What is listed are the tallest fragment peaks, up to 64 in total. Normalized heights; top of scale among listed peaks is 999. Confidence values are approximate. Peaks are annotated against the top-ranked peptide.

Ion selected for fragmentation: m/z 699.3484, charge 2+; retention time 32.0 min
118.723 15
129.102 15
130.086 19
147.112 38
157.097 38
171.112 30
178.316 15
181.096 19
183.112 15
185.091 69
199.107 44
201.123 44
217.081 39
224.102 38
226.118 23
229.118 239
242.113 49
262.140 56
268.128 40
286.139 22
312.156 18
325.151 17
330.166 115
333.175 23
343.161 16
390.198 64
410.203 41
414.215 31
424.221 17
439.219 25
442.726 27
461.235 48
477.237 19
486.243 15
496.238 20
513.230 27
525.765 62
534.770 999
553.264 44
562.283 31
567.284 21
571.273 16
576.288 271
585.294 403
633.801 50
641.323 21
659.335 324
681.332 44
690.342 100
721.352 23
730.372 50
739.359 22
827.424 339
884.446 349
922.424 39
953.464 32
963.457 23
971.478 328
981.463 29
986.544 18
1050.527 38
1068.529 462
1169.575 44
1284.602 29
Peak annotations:
- 147.112: y1 +K
- 262.140: y2 +D
- 333.175: y3 +A
- 390.198: y4 +G
- 461.235: y5 +A
- 562.283: y6 +T
- 659.335: y7 +P
- 730.372: y8 +A
- 827.424: y9 +P
- 414.215: y9²⁺
- 884.446: y10 +G
- 442.726: y10²⁺
- 971.478: y11 +S
- 486.243: y11²⁺
- 1068.529: y12 +P
- 534.770: y12²⁺
- 1169.575: y13 +T
- 585.294: y13²⁺
- 1284.602: y14 +D
- 229.118: b2 +LD
- 330.166: b3 +T
- 571.273: b6 +PSG
- 739.359: b8 +PA
- 129.102: y1-H2O
- 130.086: y1-NH3
- 641.323: y7-H2O
- 953.464: y11-H2O
- 477.237: y11-H2O²⁺
- 1050.527: y12-H2O
- 525.765: y12-H2O²⁺
- 576.288: y13-H2O²⁺
- 633.801: y14-H2O²⁺
- 312.156: b3-H2O
- 496.238: b5-H2O
- 553.264: b6-H2O
- 721.352: b8-H2O
- 201.123: a2
- 690.342: precursor-H2O²⁺
- 157.097: int(PS-CO)
- 171.112: int(TP-CO)
- 181.096: int(TP-H2O)
- 185.091: int(PS)
- 199.107: int(TP)
- 217.081: int(DT)
- 224.102: int(PSG-H2O)
- 226.118: int(GPA)
- 242.113: int(PSG)
- 268.128: int(TPS-H2O)
- 286.139: int(TPS)
- 343.161: int(TPSG)
- 410.203: int(PSGPA)
- 513.230: int(PTAGAD)
Peptide: LDTPSGPAPTAGADK
Assignment confidence: 0.99
Calculated monoisotopic mass: 1396.6834 Da
Share of listed intensity explained: 95%
Bonds covered: 14 of 14
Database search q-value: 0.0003
Measured neutral mass: 1396.682 Da

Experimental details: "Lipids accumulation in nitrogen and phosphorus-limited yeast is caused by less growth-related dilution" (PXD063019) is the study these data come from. The study's record names Yarrowia lipolytica and Rhodotorula toruloides. The sample: strain: IFO0880; material: cells; method: label-free data-dependent acquisition, Orbitrap Fusion Lumos. For digestion, trypsin was used. Fragmentation | HCD.